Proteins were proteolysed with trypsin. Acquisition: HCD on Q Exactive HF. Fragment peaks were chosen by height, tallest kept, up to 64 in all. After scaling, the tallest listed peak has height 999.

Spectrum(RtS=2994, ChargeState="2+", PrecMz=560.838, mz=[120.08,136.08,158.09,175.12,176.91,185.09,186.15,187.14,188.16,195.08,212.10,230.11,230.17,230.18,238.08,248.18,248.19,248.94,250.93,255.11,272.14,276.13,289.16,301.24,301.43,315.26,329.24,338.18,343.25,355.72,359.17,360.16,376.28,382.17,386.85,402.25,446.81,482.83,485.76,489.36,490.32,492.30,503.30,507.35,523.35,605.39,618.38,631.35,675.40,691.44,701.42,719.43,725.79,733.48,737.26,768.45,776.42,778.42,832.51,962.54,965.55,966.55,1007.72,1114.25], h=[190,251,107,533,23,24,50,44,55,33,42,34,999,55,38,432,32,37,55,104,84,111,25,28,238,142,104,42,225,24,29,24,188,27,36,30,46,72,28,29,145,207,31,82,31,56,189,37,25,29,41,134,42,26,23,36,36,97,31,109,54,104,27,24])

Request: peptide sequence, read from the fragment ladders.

Precursor m/z = 560.838, charge = 2+, neutral mass = 1119.661 Da.

y ions, from the C-terminus, starting at water plus a proton (19.018):
y1 175.12: +156.10 = R
y2 289.16: +114.04 = N
y3 402.25: +113.09 = L/I
y4 503.30: +101.05 = T
y5 631.35: +128.05 = Q
y6 778.42: +147.07 = F
Remaining mass between the last y ion and MH+: 342.25 = L/I with the terminal +229.16

The b series goes from the N-terminus, and its starting value is a proton (1.007):
b1 343.25: +342.24 = L/I with the terminal +229.16
b2 490.32: +147.07 = F
b3 618.38: +128.06 = Q
b4 719.43: +101.05 = T
b5 832.51: +113.08 = L/I
Gap between the last b ion and the whole peptide (MH+, less water): 270.15 = a gap that may be N + R (this step gives no order)

So the match is [TMT6plex]-IFQTLNR, and its mass works out to 1119.660 Da. The ladders do not distinguish L from I.

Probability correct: 99%
Assignments: y(1) +R = 175.12; y(2) +N = 289.16; y(3) +L = 402.25; y(4) +T = 503.30; y(5) +Q = 631.35; y(6) +F = 778.42; b(1) +[TMT6plex]-I = 343.25; b(2) +F = 490.32; b(3) +Q = 618.38; b(4) +T = 719.43; b(5) +L = 832.51; y(1)-NH3 = 158.09; y(2)-NH3 = 272.14; b(4)-H2O = 701.42; a(1) = 315.26; a(4) = 691.44; Imm-F = 120.08; intact tag = 230.17